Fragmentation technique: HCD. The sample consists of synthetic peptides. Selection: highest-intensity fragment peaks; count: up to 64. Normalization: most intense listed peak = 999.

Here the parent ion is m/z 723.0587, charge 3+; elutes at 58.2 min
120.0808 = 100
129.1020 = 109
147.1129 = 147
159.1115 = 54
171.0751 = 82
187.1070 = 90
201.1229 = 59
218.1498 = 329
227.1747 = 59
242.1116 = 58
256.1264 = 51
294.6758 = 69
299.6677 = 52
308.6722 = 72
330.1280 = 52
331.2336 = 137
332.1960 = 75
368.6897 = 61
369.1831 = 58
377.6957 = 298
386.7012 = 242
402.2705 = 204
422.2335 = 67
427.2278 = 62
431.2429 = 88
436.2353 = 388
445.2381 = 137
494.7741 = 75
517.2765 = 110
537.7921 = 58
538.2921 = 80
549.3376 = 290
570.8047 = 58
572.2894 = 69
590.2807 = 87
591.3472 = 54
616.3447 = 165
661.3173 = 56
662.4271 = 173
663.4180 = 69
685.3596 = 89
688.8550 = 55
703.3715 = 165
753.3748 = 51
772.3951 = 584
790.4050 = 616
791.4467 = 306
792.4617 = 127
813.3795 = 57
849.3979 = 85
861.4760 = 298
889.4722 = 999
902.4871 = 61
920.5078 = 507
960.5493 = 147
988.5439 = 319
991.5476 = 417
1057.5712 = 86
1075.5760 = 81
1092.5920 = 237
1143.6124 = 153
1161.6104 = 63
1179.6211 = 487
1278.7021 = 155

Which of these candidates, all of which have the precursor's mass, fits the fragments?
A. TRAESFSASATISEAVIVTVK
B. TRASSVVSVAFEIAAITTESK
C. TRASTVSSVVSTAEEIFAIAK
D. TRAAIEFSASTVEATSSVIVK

Answer: C

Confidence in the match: confident
Fragment matches: {"147.1129": "y1", "218.1498": "y2", "331.2336": "y3", "402.2705": "y4", "549.3376": "y5", "662.4271": "y6", "920.5078": "y8", "991.5476": "y9", "1092.5920": "y10", "1179.6211": "y11", "1278.7021": "y12", "517.2765": "b5", "616.3447": "b6", "308.6722": "b6++", "703.3715": "b7", "790.4050": "b8", "889.4722": "b9", "445.2381": "b9++", "988.5439": "b10", "494.7741": "b10++", "1075.5760": "b11", "538.2921": "b11++", "688.8550": "b14++", "753.3748": "b15++", "129.1020": "y1-H2O", "201.1229": "y2-NH3", "902.4871": "y8-H2O", "537.7921": "y10-H2O++", "1161.6104": "y11-H2O", "299.6677": "b6-H2O++", "685.3596": "b7-H2O", "772.3951": "b8-H2O", "386.7012": "b8-H2O++", "436.2353": "b9-H2O++", "1057.5712": "b11-H2O", "861.4760": "a9", "960.5493": "a10", "159.1115": "int(VS-CO)", "187.1070": "int(VS)", "330.1280": "int(AEE)", "332.1960": "int(IFA)", "120.0808": "imm. F"}